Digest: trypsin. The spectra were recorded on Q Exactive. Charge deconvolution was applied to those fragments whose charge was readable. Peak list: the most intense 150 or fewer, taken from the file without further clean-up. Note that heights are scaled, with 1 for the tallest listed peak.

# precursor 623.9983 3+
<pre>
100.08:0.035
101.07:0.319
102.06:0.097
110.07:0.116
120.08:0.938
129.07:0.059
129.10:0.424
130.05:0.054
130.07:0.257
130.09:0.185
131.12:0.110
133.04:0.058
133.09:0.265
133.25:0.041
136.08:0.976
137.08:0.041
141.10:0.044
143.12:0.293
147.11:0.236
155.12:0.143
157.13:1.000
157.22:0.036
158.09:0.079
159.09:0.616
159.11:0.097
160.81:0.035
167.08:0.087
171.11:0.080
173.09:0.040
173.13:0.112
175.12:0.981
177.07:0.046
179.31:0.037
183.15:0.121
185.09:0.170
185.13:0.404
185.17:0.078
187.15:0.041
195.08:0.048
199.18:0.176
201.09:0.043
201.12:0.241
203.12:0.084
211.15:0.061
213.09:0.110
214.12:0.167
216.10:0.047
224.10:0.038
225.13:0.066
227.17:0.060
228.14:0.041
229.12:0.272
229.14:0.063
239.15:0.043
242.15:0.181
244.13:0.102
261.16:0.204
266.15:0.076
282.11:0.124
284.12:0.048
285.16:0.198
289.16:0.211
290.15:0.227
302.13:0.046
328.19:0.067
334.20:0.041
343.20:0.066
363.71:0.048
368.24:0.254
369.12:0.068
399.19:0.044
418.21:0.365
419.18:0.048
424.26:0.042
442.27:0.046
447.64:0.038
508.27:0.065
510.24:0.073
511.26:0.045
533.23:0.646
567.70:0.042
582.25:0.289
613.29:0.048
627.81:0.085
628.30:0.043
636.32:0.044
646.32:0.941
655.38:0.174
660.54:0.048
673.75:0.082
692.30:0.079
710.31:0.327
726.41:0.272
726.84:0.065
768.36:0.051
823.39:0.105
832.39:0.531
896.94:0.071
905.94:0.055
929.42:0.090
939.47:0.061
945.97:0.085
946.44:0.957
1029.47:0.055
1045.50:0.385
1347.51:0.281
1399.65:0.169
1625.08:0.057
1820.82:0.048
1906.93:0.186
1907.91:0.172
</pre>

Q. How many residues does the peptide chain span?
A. The peptide has 16 residues.

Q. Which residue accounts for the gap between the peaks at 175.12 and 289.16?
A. The gap equals 114.04 and corresponds to asparagine (N), which has a residue mass of 114.04.

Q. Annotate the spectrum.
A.
- 175.12: y1 +R
- 289.16: y2 +N
- 418.21: y3 +E
- 533.23: y4 +D
- 646.32: y5 +L
- 832.39: y6 +W
- 946.44: y7 +N
- 1045.50: y8 +V
- 242.15: b2 +IQ
- 343.20: b3 +T
- 442.27: b4 +V
- 655.38: b6 +VN
- 726.41: b7 +A
- 158.09: y1-NH3
- 929.42: y7-NH3
- 225.13: b2-NH3
- 424.26: b4-H2O
- 285.16: int. VNA
- 101.07: Q immonium
- 102.06: E immonium
- 159.09: W immonium

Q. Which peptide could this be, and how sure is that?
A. IQTVVNAVVNWLDENR
Confidence: secure

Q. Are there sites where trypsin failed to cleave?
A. Missed sites: 0.

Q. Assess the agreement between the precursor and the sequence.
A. Calc. m/z 623.9988, error -0.7 ppm.

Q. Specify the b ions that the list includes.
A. b2, b3, b4, b6 and b7.

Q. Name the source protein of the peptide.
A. Heat shock 70 kDa protein, putative (Tb07.29K4.620, Q57VR7), residues 570 to 585.